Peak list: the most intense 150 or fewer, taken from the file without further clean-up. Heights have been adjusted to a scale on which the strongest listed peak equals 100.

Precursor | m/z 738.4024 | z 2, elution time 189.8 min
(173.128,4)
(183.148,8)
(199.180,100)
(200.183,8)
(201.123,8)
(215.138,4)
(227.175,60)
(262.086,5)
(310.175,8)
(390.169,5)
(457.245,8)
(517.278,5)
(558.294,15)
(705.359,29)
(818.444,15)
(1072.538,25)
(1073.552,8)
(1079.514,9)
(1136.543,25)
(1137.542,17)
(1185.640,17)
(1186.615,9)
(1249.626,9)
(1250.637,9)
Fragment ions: 310.18 [y2], 457.25 [y3], 558.29 [y4], 705.36 [y5], 818.44 [y6], 1079.51 [y9], 1136.54 [y10], 1249.63 [y11], 227.18 [b2], 1072.54 [y10-CH4SO], 199.18 [a2], 262.09 [int. GGM[Oxidation]], 200.18 [a2 isotope], 1137.54 [y10 isotope], 1250.64 [y11 isotope]
Candidate: LLLGGGM[Oxidation]IFTFYK
Chance of being right: 70%
Alternatives: LIIGGGM[Oxidation]IFTFYK (confidence 15%); LLIGGGM[Oxidation]IFTFYK (confidence 15%)
I/L variants: identical fragment masses.
Neutral mass: 1474.790 Da

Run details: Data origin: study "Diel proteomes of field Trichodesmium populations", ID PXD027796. Experimental condition: organism: Trichodesmium; material: colonies of mixed morphology; setting: open ocean surface, subtropical Atlantic; extract: SDS protein extract, tryptic digest. Enzyme used for proteolysis: trypsin. MS used: Q Exactive HF.